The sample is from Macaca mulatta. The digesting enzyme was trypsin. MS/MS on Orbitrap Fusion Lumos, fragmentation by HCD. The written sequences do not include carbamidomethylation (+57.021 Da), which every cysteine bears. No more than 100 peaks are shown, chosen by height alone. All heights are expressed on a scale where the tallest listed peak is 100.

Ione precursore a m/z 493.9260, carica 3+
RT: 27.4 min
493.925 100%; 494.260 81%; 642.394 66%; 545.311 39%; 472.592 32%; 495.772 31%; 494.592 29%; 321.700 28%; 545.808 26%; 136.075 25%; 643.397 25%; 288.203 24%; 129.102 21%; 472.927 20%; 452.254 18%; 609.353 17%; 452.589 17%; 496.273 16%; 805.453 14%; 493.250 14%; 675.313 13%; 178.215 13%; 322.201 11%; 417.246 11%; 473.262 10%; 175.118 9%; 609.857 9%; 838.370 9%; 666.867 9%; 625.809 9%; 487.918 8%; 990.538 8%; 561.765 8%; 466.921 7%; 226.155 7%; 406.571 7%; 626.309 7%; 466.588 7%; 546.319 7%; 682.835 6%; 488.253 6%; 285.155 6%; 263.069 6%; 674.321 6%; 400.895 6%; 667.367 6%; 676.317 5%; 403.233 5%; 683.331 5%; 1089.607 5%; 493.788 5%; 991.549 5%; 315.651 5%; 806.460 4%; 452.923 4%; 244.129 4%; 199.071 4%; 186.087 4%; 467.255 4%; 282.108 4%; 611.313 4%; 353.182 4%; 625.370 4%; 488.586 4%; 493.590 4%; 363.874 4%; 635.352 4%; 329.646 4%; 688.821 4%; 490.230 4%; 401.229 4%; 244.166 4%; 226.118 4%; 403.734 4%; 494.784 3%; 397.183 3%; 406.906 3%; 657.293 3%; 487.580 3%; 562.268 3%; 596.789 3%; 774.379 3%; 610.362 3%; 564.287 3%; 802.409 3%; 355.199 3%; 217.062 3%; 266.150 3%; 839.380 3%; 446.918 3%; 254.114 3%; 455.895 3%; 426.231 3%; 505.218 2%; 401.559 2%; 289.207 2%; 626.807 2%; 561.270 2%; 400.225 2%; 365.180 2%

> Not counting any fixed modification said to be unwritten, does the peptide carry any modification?
Affirmative: oxidation on M1.

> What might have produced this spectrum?
M[Oxidation]DKVGQYPKELR [confident, 99%]

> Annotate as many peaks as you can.
ion	m/z
precursor+++	493.925
precursor+++ iso1	494.260
y5+	642.394
y9++	545.311
precursor-CH4SO+++	472.592
y8++	495.772
precursor+++ iso2	494.592
y5++	321.700
y9++ iso1	545.808
immonium Y	136.075
y5+ iso1	643.397
y2+	288.203
precursor-CH4SO+++ iso1	472.927
y10++	609.353
y8++ iso1	496.273
y6+	805.453
b6+	675.313
y5++ iso1	322.201
y3+	417.246
precursor-CH4SO+++ iso2	473.262
y1+	175.118
y10++ iso1	609.857
b7+	838.370
y11++	666.867
precursor-H2O+++	487.918
y8+	990.538
internal PK	226.155
y10+++	406.571
precursor-H2O+++ iso1	488.253
internal VGQ	285.155
b2+	263.069
y11++ iso1	667.367
b6+ iso1	676.317
y6++	403.233
y9+	1089.607
y8+ iso1	991.549
y6+ iso1	806.460
internal DK	244.129
b2-CH4SO+	199.071
internal GQ	186.087
b6-CH4SO+	611.313
y5-NH3+	625.370
precursor-H2O+++ iso2	488.586
y9+++	363.874
b6-NH3++	329.646
b4+	490.230
y6++ iso1	403.734
y10+++ iso1	406.906
b10++	596.789
b7-CH4SO+	774.379
y10++ iso2	610.362
internal PKE	355.199
b7+ iso1	839.380
y2+ iso1	289.207